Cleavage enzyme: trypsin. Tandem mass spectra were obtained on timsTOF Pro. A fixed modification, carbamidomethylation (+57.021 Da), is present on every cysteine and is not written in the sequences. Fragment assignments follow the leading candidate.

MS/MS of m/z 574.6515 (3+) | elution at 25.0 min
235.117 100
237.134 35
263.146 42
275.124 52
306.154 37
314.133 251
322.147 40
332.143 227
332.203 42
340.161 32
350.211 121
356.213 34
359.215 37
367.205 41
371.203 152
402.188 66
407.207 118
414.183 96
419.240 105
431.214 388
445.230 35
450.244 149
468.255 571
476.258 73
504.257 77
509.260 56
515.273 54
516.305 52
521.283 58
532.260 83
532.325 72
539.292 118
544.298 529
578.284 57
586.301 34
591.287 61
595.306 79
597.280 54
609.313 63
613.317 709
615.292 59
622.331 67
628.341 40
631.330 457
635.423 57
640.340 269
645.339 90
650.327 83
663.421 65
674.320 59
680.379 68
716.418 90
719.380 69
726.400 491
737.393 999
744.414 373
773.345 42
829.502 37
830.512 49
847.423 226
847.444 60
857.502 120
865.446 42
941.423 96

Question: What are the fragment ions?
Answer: [(737.393, "y(7)"), (613.317, "b(6)-18"), (468.255, "y(4)"), (544.298, "b(5)"), (726.400, "b(7)-18"), (631.330, "b(6)"), (431.214, "b(4)"), (744.414, "b(7)"), (640.340, "y(6)"), (314.133, "b(3)-18"), (332.143, "b(3)"), (371.203, "y(3)"), (450.244, "y(4)-18"), (857.502, "b(8)"), (539.292, "y(5)"), (235.117, "int(PH)"), (716.418, "a(7)"), (504.257, "int(PTAPH)"), (719.380, "y(7)-18"), (622.331, "y(6)-18"), (591.287, "int(PTAPHS)"), (847.444, "y(8)-18"), (521.283, "y(5)-18"), (275.124, "int(HH)"), (516.305, "a(5)"), (865.446, "y(8)"), (306.154, "int(APH)"), (829.502, "a(8)"), (237.134, "int(HV)")]

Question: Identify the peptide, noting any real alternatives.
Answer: GHHVLSLIQPTAPHSK
Probability: 99%

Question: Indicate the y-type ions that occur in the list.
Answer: y3, y4, y5, y6, y7 and y8.

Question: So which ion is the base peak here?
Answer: The ion observed at m/z 737.393 is y(7). It represents the last 7 residues (PTAPHSK), charge 1+.

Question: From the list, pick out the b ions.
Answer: b3, b4, b5, b6, b7 and b8.